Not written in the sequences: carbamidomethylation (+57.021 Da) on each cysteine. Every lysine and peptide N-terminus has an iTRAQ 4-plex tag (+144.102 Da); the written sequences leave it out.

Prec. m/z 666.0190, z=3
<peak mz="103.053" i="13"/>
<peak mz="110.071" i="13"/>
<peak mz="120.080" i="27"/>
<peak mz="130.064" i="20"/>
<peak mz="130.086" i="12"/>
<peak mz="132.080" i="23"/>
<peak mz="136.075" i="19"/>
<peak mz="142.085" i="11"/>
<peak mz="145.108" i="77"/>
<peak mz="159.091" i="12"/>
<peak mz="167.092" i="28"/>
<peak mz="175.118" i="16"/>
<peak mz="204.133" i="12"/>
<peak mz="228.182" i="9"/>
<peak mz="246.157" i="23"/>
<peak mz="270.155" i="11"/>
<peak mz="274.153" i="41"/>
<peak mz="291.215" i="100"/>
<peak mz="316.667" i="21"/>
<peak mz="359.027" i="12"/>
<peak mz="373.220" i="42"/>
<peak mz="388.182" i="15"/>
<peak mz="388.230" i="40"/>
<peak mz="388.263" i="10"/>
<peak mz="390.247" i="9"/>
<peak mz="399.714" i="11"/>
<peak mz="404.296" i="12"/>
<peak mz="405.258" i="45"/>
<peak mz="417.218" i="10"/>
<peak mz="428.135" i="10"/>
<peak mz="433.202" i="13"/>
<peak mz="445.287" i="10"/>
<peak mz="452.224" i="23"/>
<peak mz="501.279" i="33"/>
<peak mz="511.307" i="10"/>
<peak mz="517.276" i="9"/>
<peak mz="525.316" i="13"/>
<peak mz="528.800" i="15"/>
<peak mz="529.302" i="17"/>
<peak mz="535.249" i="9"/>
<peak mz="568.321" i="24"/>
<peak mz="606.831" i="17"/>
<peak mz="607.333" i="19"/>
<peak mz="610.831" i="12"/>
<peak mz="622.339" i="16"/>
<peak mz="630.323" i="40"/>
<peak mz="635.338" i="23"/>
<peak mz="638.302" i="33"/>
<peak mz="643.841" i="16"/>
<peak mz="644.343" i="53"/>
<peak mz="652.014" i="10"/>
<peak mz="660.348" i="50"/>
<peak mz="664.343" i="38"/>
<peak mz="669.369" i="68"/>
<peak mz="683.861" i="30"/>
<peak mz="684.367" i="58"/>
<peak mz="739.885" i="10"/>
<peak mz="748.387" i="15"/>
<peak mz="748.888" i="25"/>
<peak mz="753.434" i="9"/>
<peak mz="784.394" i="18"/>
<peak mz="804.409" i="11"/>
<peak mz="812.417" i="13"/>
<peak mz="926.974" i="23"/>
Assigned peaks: 291.215 y1 +K, 405.258 y2 +N, 568.321 y3 +Y, 669.369 y4 +T, 784.394 y5 +D, 528.800 y6²⁺ +K, 683.861 y8²⁺ +FY, 748.387 y9²⁺ +E, 812.417 y10²⁺ +Q, 274.153 b1 +E, 373.220 b2 +V, 501.279 b3 +Q, 630.323 b4 +E, 606.831 b7²⁺ +FYK, 664.343 b8²⁺ +D, 388.230 y2-NH3, 246.157 a1, 660.348 p-NH3³⁺, 120.080 immonium F, 136.075 immonium Y, 145.108 whole tag, 529.302 y6²⁺ 13C, 607.333 b7²⁺ 13C, 748.888 y9²⁺ 13C
Match: EVQEFYKDTYNK
Confidence in the match: 99%
Not ruled out: none close
PTMs: only the fixed ones; Formula: C83[13C]9H138N19[15N]3O27; Theoretical neutral mass: 1995.0315 Da; Intensity explained: 56%; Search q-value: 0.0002; Protein match: CD9 antigen (CD9, P21926); Position in protein: 120-131; Measured neutral mass: 1995.035 Da; Stretches of unproven order: F5-Y6

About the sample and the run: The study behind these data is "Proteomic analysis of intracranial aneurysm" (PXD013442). Sample organism: Homo sapiens. Peptides were generated by digestion with trypsin. The peptide ions were fragmented by HCD; the mass spectrometer was LTQ Orbitrap.